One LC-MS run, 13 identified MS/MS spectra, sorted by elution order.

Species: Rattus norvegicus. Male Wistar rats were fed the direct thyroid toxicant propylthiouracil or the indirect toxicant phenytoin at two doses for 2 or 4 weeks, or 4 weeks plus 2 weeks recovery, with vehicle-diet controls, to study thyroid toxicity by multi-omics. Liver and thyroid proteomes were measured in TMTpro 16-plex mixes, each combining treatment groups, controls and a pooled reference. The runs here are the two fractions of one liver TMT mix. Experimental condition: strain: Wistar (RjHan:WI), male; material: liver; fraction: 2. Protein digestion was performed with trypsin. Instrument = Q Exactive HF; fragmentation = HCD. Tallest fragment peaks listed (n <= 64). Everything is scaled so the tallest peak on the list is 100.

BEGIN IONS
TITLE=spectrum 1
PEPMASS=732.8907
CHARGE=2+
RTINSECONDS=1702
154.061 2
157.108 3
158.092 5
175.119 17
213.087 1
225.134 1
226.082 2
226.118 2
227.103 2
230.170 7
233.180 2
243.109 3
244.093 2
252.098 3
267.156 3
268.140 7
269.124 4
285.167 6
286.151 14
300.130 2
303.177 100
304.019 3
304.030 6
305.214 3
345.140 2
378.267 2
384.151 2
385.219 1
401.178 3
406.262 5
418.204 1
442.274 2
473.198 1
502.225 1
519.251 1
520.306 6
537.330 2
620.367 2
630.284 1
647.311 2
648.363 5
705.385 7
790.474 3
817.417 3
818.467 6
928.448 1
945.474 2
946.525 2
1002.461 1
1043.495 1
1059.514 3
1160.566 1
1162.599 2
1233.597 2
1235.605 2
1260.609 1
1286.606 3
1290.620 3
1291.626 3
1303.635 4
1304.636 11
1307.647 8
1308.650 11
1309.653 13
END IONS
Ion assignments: 157.108 [y1-H2O]; 158.092 [y1-NH3]; 175.119 [y1]; 243.109 [int(NQ)]; 244.093 [int(DQ)]; 285.167 [y2-H2O]; 286.151 [y2-NH3]; 300.130 [int(NQG)]; 303.177 [y2]; 305.214 [cleaved tag]; 345.140 [int(QTD)]; 378.267 [a1]; 401.178 [y3-NH3]; 406.262 [b1]; 418.204 [y3]; 473.198 [int(QTDQ)]; 502.225 [y4-NH3]; 519.251 [y4]; 520.306 [b2]; 620.367 [a3]; 630.284 [y5-NH3]; 647.311 [y5]; 648.363 [b3]; 705.385 [b4]; 790.474 [a5]; 817.417 [y7]; 818.467 [b5]; 928.448 [y8-NH3]; 945.474 [y8]; 946.525 [b6]; 1059.514 [y9]; 1162.599 [b8]
Call: [TMTpro]-TNQGLQTDQR
Confidence: 99%
PTMs: a TMTpro tag on the N-terminus | Precursor error: +1.0 ppm | Source protein: Complement C3 (C3, P01026) | Protein's organism: Rattus norvegicus | Measured neutral mass: 1463.767 Da

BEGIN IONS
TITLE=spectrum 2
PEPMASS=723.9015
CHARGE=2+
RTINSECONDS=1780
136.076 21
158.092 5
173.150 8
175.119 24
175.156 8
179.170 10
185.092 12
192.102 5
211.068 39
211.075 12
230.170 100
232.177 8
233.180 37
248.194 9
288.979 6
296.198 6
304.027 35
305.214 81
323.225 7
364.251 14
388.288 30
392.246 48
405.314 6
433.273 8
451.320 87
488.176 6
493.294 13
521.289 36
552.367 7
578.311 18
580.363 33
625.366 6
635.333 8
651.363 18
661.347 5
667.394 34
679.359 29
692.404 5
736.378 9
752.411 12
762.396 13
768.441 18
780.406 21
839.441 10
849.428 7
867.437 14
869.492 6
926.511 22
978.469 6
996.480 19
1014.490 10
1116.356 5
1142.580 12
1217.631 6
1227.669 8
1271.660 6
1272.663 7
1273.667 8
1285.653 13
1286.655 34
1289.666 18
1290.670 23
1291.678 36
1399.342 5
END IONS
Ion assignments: 305.214 [cleaved tag]; 364.251 [a1]; 392.246 [b1]; 451.320 [y1]; 493.294 [a2]; 521.289 [b2]; 578.311 [b3]; 580.363 [y2]; 651.363 [a4]; 661.347 [b4-H2O]; 667.394 [y3]; 679.359 [b4]; 752.411 [a5]; 762.396 [b5-H2O]; 768.441 [y4]; 780.406 [b5]; 839.441 [a6]; 849.428 [b6-H2O]; 867.437 [b6]; 869.492 [y5]; 926.511 [y6]; 978.469 [b7-H2O]; 996.480 [b7]
Call: [TMTpro]-SEGTTSEK[TMTpro]
Confidence: 99%
PTMs: a TMTpro tag on the N-terminus and a TMTpro tag on K8 | Precursor error: +1.8 ppm | Source protein: Myb-binding protein 1A (Mybbp1a, O35821) | Protein's organism: Rattus norvegicus | Measured neutral mass: 1445.788 Da

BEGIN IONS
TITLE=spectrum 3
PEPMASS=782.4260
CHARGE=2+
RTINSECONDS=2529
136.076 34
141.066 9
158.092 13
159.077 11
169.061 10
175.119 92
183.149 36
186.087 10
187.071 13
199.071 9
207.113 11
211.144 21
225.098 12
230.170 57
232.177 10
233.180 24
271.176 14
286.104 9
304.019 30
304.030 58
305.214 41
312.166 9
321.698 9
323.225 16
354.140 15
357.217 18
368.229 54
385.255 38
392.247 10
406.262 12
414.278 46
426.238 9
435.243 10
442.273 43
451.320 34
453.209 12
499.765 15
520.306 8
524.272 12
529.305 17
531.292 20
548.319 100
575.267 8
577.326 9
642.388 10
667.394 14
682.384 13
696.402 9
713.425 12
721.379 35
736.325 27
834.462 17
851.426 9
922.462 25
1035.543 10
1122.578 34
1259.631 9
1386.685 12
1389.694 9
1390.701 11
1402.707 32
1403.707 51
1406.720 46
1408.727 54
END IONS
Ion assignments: 136.076 [Imm-Y]; 141.066 [int(AS-H2O)]; 158.092 [y1-NH3]; 159.077 [int(AS)]; 175.119 [y1]; 183.149 [int(PI-CO)]; 211.144 [int(PI)]; 271.176 [y2-NH3]; 305.214 [cleaved tag]; 368.229 [y3-NH3]; 385.255 [y3]; 414.278 [a1]; 435.243 [b6-H2O 2+]; 442.273 [b1]; 499.765 [b7-H2O 2+]; 529.305 [b2]; 531.292 [y4-NH3]; 548.319 [y4]; 642.388 [b3]; 713.425 [b4]; 851.426 [y7]; 922.462 [y8]; 1035.543 [y9]; 1122.578 [y10]
Call: [TMTpro]-HSLASSEYPIR
Confidence: 99%
PTMs: a TMTpro tag on the N-terminus | Precursor error: -0.2 ppm | Source protein: Galactokinase (Galk1, A0A8I6ARU6) | Protein's organism: Rattus norvegicus | Measured neutral mass: 1562.837 Da

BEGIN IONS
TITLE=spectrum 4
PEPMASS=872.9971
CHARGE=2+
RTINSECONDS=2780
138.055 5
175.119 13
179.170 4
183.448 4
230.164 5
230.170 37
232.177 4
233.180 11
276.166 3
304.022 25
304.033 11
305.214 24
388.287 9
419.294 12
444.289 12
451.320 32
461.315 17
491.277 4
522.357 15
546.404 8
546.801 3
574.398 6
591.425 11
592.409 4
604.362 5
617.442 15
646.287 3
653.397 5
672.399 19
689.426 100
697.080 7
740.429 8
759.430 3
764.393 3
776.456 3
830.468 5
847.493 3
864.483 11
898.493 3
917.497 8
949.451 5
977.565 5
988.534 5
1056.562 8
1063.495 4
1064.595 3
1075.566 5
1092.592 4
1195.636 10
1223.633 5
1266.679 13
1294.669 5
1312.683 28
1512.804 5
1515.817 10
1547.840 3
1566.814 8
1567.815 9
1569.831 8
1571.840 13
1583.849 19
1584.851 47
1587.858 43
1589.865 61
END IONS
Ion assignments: 305.214 [cleaved tag]; 451.320 [y1]; 461.315 [b1]; 522.357 [y2]; 546.404 [a2]; 546.801 [b8 2+]; 574.398 [b2]; 653.397 [y3]; 672.399 [b3-NH3]; 689.426 [b3]; 740.429 [y4]; 759.430 [b4-NH3]; 776.456 [b4]; 830.468 [b5-NH3]; 847.493 [b5]; 864.483 [parent-NH3 2+]; 898.493 [y6]; 917.497 [b6-NH3]; 988.534 [b7-NH3]; 1056.562 [y8]; 1064.595 [a8]; 1075.566 [b8-NH3]; 1092.592 [b8]; 1195.636 [a9]; 1223.633 [b9]; 1266.679 [a10]; 1294.669 [b10]
Call: [TMTpro]-RLDSASASMAK[TMTpro]
Confidence: 99%
PTMs: a TMTpro tag on the N-terminus and a TMTpro tag on K11 | Precursor error: -0.1 ppm | Source protein: Long-chain specific acyl-CoA dehydrogenase, mitochondrial (Acadl, P15650) | Protein's organism: Rattus norvegicus | Measured neutral mass: 1743.980 Da

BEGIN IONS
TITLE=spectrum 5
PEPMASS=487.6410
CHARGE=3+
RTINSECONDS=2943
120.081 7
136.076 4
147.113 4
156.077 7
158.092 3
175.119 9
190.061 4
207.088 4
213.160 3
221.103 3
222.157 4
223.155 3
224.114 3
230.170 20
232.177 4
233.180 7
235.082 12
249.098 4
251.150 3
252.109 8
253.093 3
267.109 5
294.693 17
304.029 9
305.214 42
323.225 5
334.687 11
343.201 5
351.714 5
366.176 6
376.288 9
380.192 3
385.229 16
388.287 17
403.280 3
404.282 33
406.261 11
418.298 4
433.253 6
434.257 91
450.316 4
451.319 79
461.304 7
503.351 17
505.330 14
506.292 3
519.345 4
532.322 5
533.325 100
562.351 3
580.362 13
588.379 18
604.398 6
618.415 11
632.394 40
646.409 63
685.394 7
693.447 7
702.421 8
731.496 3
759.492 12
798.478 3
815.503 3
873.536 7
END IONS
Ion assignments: 213.160 [int(VL)]; 224.114 [int(NH-CO)]; 252.109 [int(NH)]; 294.693 [y2 2+]; 305.214 [cleaved tag]; 343.201 [y3-NH3 2+]; 351.714 [y3 2+]; 406.261 [a1]; 434.257 [b1]; 451.319 [y1]; 505.330 [a2]; 533.325 [b2]; 588.379 [y2]; 618.415 [a3]; 646.409 [b3]; 685.394 [y3-NH3]; 702.421 [y3]; 731.496 [a4]; 759.492 [b4]; 798.478 [y4-NH3]; 815.503 [y4]; 873.536 [b5]
Call: [TMTpro]-EVLLNHK[TMTpro]
Confidence: 99%
PTMs: a TMTpro tag on the N-terminus and a TMTpro tag on K7 | Precursor error: +0.3 ppm | Source protein: Cytochrome P450 2E1 (Cyp2e1, P05182) | Protein's organism: Rattus norvegicus | Measured neutral mass: 1459.901 Da

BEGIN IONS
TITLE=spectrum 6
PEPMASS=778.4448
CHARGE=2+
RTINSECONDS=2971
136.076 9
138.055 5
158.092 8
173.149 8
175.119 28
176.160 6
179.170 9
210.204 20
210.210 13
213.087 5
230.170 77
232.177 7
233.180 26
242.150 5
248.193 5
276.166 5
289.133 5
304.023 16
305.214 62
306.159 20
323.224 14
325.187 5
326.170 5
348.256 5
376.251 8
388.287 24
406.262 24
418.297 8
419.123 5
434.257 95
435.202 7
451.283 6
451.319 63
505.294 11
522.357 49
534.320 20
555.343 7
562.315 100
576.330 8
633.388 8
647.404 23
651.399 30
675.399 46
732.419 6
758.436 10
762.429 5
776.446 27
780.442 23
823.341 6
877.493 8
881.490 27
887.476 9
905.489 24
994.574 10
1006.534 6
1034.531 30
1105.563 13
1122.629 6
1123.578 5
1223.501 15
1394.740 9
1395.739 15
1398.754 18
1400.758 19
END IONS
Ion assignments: 242.150 [int(QL)]; 305.214 [cleaved tag]; 406.262 [a1]; 434.257 [b1]; 451.319 [y1]; 522.357 [y2]; 534.320 [a2]; 562.315 [b2]; 633.388 [y3-H2O]; 647.404 [a3]; 651.399 [y3]; 675.399 [b3]; 758.436 [b4-H2O]; 762.429 [y4-H2O]; 776.446 [b4]; 780.442 [y4]; 877.493 [a5]; 881.490 [y5]; 887.476 [b5-H2O]; 905.489 [b5]; 994.574 [y6]; 1006.534 [a6]; 1034.531 [b6]; 1105.563 [b7]; 1122.629 [y7]
Call: [TMTpro]-EQLTEEAK[TMTpro]
Confidence: 99%
PTMs: a TMTpro tag on the N-terminus and a TMTpro tag on K8 | Precursor error: +0.0 ppm | Source protein: DnaJ homolog subfamily B member 11 (Dnajb11, Q6TUG0) | Protein's organism: Rattus norvegicus | Measured neutral mass: 1554.875 Da

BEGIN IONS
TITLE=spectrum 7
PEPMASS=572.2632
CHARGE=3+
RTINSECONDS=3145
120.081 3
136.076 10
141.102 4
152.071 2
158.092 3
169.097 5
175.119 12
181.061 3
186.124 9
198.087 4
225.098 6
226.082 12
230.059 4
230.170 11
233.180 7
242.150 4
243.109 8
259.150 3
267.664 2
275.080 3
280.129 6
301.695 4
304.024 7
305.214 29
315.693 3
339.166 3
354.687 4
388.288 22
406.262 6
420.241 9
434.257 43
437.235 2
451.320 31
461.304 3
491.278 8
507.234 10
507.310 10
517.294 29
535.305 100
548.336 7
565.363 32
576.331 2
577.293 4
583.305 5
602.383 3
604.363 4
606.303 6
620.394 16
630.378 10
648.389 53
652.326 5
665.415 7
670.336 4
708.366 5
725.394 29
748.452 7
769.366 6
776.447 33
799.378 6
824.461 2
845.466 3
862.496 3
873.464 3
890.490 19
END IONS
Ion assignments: 136.076 [Imm-Y]; 158.092 [y1-NH3]; 175.119 [y1]; 305.214 [cleaved tag]; 420.241 [b1]; 507.234 [y4]; 583.305 [b2]; 606.303 [y5]; 652.326 [b3-H2O]; 670.336 [b3]; 769.366 [y6]; 799.378 [b4]
Call: [TMTpro]-DYSEM[Oxidation]YVTC[Carbamidomethyl]AR
Confidence: 90%
PTMs: a TMTpro tag on the N-terminus, oxidation on M5 and carbamidomethylation on C9 | Precursor error: +0.9 ppm | Source protein: Regucalcin (Rgn, Q03336) | Protein's organism: Rattus norvegicus | Measured neutral mass: 1713.768 Da

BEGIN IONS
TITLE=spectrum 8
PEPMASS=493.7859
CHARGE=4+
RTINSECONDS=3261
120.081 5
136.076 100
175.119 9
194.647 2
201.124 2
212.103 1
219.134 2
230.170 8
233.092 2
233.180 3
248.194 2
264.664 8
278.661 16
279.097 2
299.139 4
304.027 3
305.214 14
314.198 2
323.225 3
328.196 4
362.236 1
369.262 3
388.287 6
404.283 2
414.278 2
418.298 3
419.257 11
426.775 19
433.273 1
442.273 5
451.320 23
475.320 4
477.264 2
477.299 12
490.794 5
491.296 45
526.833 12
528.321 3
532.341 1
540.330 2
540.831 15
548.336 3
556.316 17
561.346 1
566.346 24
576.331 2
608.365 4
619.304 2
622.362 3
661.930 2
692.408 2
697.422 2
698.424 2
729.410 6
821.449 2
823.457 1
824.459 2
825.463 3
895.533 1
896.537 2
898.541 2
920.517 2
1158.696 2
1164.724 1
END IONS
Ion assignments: 136.076 [Imm-Y]; 279.097 [int(YD)]; 305.214 [cleaved tag]; 369.262 [b1 2+]; 426.775 [b2 2+]; 451.320 [y1]; 491.296 [b3 2+]; 540.831 [b4 2+]; 548.336 [y2-H2O]; 566.346 [y2]; 622.362 [b5 2+]; 729.410 [y3]
Call: [TMTpro]-K[TMTpro]DEVYYDK[TMTpro]
Confidence: 99%
PTMs: a TMTpro tag on the N-terminus, a TMTpro tag on K1 and a TMTpro tag on K8 | Precursor error: +0.5 ppm | Measured neutral mass: 1971.114 Da

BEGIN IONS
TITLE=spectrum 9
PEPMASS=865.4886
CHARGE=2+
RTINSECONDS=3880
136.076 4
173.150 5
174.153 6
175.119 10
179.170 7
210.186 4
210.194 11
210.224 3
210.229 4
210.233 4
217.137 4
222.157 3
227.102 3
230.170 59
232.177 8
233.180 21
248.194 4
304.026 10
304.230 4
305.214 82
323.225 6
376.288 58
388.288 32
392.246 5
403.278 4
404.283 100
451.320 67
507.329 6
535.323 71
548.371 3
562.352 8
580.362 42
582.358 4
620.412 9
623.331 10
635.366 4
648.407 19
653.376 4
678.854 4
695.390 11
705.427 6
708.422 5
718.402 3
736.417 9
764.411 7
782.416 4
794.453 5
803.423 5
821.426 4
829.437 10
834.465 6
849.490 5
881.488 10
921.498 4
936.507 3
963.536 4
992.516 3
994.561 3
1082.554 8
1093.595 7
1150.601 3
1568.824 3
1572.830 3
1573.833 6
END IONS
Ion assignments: 305.214 [cleaved tag]; 392.246 [b1]; 451.320 [y1]; 582.358 [y2]; 623.331 [b4]; 708.422 [a5]; 718.402 [b5-H2O]; 736.417 [b5]; 849.490 [b6]; 881.488 [y5]; 963.536 [b7]; 994.561 [y6]
Call: [TMTpro]-SSGSLLNNAMK[TMTpro]
Confidence: 90%
PTMs: a TMTpro tag on the N-terminus and a TMTpro tag on K11 | Precursor error: -3.6 ppm | Measured neutral mass: 1728.963 Da

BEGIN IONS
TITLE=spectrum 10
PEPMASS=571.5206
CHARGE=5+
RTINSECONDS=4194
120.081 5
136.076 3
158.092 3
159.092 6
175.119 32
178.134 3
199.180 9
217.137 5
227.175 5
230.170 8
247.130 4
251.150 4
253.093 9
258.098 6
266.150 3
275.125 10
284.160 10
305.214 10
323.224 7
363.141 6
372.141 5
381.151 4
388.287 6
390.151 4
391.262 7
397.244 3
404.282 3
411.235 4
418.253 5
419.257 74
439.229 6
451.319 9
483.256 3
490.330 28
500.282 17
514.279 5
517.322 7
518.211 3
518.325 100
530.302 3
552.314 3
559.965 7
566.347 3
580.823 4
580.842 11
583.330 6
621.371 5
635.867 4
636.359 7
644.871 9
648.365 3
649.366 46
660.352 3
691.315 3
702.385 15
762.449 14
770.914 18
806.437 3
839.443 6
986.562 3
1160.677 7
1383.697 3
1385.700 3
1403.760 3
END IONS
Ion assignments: 158.092 [y1-NH3]; 175.119 [y1]; 199.180 [int(LL-CO)]; 227.175 [int(LL)]; 247.130 [int(HH-CO)]; 251.150 [int(IH)]; 253.093 [int(HD)]; 275.125 [int(HH)]; 305.214 [cleaved tag]; 381.151 [int(HDQ)]; 390.151 [int(HHD)]; 391.262 [a1]; 419.257 [b1]; 439.229 [int(STIH)]; 483.256 [y4-NH3]; 490.330 [a2]; 500.282 [y4]; 514.279 [y10 3+]; 518.211 [int(HHDQ)]; 518.325 [b2]; 559.965 [y11 3+]; 580.842 [y7 2+]; 621.371 [a3]; 635.867 [y8-H2O 2+]; 636.359 [y8-NH3 2+]; 644.871 [y8 2+]; 649.366 [b3]; 660.352 [y14 3+]; 702.385 [y9 2+]; 762.449 [b4]; 770.914 [y10 2+]; 839.443 [y11 2+]; 986.562 [int(PMK[TMTpro]PLD)]; 1160.677 [y7]; 1403.760 [y9]
Call: [TMTpro]-NVMLLSTIHHDQPMK[TMTpro]PLDR
Confidence: 99%
PTMs: a TMTpro tag on the N-terminus and a TMTpro tag on K15 | Precursor error: +0.6 ppm | Measured neutral mass: 2852.567 Da

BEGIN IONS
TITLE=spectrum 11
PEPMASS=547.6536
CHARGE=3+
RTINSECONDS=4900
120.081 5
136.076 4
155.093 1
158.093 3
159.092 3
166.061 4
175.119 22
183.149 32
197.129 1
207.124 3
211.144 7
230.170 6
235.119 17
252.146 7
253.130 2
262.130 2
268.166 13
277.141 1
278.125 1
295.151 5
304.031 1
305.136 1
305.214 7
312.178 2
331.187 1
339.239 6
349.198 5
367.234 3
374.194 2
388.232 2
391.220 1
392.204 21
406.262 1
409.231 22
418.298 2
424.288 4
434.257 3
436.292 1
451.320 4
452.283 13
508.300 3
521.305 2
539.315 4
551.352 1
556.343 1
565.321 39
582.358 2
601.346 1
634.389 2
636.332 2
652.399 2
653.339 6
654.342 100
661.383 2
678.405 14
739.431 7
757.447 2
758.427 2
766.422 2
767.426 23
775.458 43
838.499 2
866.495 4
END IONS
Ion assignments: 120.081 [Imm-F]; 158.093 [y1-NH3]; 175.119 [y1]; 183.149 [int(PI-CO)]; 197.129 [int(VP)]; 207.124 [int(PH-CO)]; 211.144 [int(PI)]; 235.119 [int(PH)]; 268.166 [int(PIG)]; 295.151 [y2-NH3]; 305.214 [cleaved tag]; 312.178 [y2]; 367.234 [int(VPIG)]; 388.232 [y7 2+]; 391.220 [y3-H2O]; 392.204 [y3-NH3]; 409.231 [y3]; 424.288 [a1]; 452.283 [b1]; 508.300 [y4]; 521.305 [b2-H2O]; 539.315 [b2]; 565.321 [y5]; 601.346 [int(PIGVPH)]; 636.332 [b3-H2O]; 654.342 [b3]; 661.383 [y6-NH3]; 678.405 [y6]; 739.431 [a4]; 758.427 [y7-NH3]; 767.426 [b4]; 775.458 [y7]; 838.499 [a5]; 866.495 [b5]
Call: [TMTpro]-FSDLVPIGVPHR
Confidence: 99%
PTMs: a TMTpro tag on the N-terminus | Precursor error: +1.2 ppm | Measured neutral mass: 1639.939 Da

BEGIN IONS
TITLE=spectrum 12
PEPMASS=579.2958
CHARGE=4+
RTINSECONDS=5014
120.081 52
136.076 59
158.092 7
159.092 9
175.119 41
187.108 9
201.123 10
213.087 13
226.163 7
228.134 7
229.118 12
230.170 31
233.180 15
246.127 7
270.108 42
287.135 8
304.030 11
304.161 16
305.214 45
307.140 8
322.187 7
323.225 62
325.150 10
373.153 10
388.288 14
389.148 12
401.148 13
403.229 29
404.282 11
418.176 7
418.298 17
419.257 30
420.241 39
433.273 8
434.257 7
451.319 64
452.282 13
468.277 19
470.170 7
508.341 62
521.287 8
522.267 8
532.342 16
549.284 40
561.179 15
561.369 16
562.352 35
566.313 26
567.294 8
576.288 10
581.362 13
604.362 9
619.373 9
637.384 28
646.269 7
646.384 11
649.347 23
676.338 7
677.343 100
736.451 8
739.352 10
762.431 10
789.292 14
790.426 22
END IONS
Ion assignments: 226.163 [y1 2+]; 270.108 [int(PDG)]; 305.214 [cleaved tag]; 389.148 [int(C[Carbamidomethyl]ID)]; 401.148 [int(PDGM)]; 420.241 [b1]; 451.319 [y1]; 508.341 [y2]; 521.287 [a2]; 549.284 [b2]; 561.179 [int(PDGMC[Carbamidomethyl])]; 619.373 [y3-H2O]; 637.384 [y3]; 649.347 [a3]; 677.343 [b3]; 736.451 [y4]; 762.431 [a4]; 790.426 [b4]
Call: [TMTpro]-DEQIPDGMC[Carbamidomethyl]IDVEGK[TMTpro]
Confidence: 99%
PTMs: a TMTpro tag on the N-terminus, carbamidomethylation on C9 and a TMTpro tag on K15 | Precursor error: +2.7 ppm | Source protein: Regucalcin (Rgn, Q03336) | Protein's organism: Rattus norvegicus | Measured neutral mass: 2313.154 Da

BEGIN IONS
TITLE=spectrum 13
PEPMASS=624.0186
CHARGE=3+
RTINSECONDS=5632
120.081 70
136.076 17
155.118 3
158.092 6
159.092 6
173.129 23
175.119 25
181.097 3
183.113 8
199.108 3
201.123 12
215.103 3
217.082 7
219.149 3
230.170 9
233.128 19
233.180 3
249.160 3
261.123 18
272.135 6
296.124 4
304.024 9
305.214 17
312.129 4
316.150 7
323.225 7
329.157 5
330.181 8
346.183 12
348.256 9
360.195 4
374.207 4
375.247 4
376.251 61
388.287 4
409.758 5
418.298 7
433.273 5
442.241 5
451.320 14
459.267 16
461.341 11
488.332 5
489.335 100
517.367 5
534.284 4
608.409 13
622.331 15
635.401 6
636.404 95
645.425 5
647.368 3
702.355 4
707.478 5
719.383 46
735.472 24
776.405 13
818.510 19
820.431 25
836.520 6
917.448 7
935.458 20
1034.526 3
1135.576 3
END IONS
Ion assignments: 120.081 [Imm-F]; 136.076 [Imm-Y]; 158.092 [y1-NH3]; 173.129 [int(VT-CO)]; 175.119 [y1]; 181.097 [int(TP-H2O)]; 183.113 [int(VT-H2O)]; 199.108 [int(TP)]; 201.123 [int(VT)]; 215.103 [int(VD)]; 217.082 [int(DT)]; 233.128 [int(PY-CO)]; 261.123 [int(PY)]; 272.135 [y2-NH3]; 305.214 [cleaved tag]; 316.150 [int(TVD)]; 329.157 [y3-NH3]; 346.183 [y3]; 348.256 [a1]; 360.195 [y6 2+]; 374.207 [int(PYL)]; 376.251 [b1]; 442.241 [y4-NH3]; 459.267 [y4]; 461.341 [a2]; 489.335 [b2]; 608.409 [a3]; 622.331 [y5]; 636.404 [b3]; 702.355 [y6-NH3]; 707.478 [a4]; 719.383 [y6]; 735.472 [b4]; 818.510 [b5-H2O]; 820.431 [y7]; 836.520 [b5]; 917.448 [y8-H2O]; 935.458 [y8]; 1034.526 [y9]; 1135.576 [y10]
Call: [TMTpro]-AIFVTVDTPYLGNR
Confidence: 99%
PTMs: a TMTpro tag on the N-terminus | Precursor error: +1.0 ppm | Source protein: 2-Hydroxyacid oxidase 1 (Hao1, B0BNF9) | Protein's organism: Rattus norvegicus | Measured neutral mass: 1869.034 Da